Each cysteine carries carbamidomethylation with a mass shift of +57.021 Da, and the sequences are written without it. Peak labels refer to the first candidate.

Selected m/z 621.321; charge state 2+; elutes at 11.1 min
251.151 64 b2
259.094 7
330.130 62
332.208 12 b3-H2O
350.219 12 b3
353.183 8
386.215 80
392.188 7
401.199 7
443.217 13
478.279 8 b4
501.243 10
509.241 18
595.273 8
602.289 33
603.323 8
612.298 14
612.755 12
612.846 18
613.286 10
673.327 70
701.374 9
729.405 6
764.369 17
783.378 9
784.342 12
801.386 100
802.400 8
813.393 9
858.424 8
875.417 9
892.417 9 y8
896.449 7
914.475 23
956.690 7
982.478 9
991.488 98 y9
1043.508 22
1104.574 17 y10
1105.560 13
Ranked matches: {"HIVQGCEASLK": 0.90}
Mods: only the fixed ones
Calculated monoisotopic mass: 1240.6234 Da
Bond coverage: 4 of 10
Protein match: Oxidoreductase, aldo/keto reductase family (MXAN_4003, Q1D590)
Organism: Myxococcus xanthus
Neutral mass: 1240.627 Da
Residues the ladder does not order: G5-K11
Probable second peptide in the scan: AEEIQATDPNR/2 at m/z 622.30, with 330.130 b3, 386.215 y3, 443.217 b4, 501.243 y4, 602.289 y5, 673.327 y6, 801.386 y7, 914.475 y8, 1043.508 y9

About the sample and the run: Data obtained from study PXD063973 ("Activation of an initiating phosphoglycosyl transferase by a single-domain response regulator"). Material from Myxococcus xanthus DK 1622 was analysed. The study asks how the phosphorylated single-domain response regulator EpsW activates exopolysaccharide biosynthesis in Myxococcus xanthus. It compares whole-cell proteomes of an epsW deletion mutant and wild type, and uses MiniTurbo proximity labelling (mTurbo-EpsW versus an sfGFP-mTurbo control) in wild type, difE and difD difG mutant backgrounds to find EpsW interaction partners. Sample conditions: strain: DK1622 background; material: cells. The sample was digested using trypsin. MS2 spectra: HCD, acquired on Orbitrap Exploris 480.